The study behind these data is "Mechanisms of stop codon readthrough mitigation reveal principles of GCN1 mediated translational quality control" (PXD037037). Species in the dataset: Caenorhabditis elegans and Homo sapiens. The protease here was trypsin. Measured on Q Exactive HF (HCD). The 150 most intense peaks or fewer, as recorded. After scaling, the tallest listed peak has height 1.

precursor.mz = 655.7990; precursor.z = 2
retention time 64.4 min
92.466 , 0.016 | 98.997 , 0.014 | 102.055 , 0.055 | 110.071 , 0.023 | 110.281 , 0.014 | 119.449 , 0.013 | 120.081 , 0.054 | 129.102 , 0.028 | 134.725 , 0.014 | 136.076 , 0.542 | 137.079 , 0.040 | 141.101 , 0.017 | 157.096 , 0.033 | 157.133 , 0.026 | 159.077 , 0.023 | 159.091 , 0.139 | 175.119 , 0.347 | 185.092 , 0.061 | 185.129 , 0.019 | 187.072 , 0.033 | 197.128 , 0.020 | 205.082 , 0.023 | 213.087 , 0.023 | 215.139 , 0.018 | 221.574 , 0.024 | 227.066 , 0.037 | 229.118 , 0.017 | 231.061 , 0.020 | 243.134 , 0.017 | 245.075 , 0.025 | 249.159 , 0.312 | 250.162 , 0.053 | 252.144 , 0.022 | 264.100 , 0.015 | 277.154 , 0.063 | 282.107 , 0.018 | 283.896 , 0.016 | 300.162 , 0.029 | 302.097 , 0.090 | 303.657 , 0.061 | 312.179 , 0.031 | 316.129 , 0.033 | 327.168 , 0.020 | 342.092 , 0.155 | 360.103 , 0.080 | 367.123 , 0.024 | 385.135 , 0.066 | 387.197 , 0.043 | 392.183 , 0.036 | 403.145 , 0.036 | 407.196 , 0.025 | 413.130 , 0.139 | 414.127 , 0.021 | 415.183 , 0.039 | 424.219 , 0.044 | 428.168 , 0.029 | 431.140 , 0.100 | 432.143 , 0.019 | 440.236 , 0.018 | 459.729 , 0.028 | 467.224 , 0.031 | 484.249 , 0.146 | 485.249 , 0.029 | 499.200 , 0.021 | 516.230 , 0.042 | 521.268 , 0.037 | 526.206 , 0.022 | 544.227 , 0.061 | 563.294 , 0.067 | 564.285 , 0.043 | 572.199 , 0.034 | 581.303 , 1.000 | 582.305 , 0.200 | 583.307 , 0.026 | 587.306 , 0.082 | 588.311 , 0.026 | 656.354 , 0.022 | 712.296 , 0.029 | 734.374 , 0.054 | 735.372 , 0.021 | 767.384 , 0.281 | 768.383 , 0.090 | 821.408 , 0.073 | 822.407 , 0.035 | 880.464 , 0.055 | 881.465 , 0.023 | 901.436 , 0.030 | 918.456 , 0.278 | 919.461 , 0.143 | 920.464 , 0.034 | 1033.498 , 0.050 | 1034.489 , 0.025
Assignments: y1 +R = 175.119; y3 +PD = 387.197; y4 +P = 484.249; y5 +P = 581.303; y6 +W = 767.384; y7 +L = 880.464; b2 +ED = 245.075; b3 +D = 360.103; b4 +A = 431.140; b5 +L = 544.227; y4-NH3 = 467.224; y5-H2O = 563.294; y5-NH3 = 564.285; b2-H2O = 227.066; b3-H2O = 342.092; b4-H2O = 413.130; b5-H2O = 526.206; b6-H2O = 712.296; a1 = 102.055; a4 = 403.145; a5 = 516.230; int(AL-CO) = 157.133; int(DA-CO) = 159.077; int(PD-CO) = 185.092; int(AL) = 185.129; int(DA) = 187.072; int(PD) = 213.087; int(DD) = 231.061; int(DDA) = 302.097; int(DDAL) = 415.183; W immonium = 159.091; b4 M+1 = 432.143; y4 M+1 = 485.249; y5 M+1 = 582.305; y5 M+2 = 583.307; y6 M+1 = 768.383; y7 M+1 = 881.465
Peptide call: EDDALWPPPDR (fairly confident, 90%)
Chemical formula: C58H83N15O20; Mass error: -8.0 ppm; Cleavages seen: 8 of 10; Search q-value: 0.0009; Measured neutral mass: 1309.583 Da
Further peaks fit a co-eluting peptide: YLDPSFFQHR (2+, m/z 655.32): b2 = 277.154; y2 = 312.179; b3 = 392.183; y3 = 440.236; y4 = 587.306; y5 = 734.374; y6 = 821.408; y7 = 918.456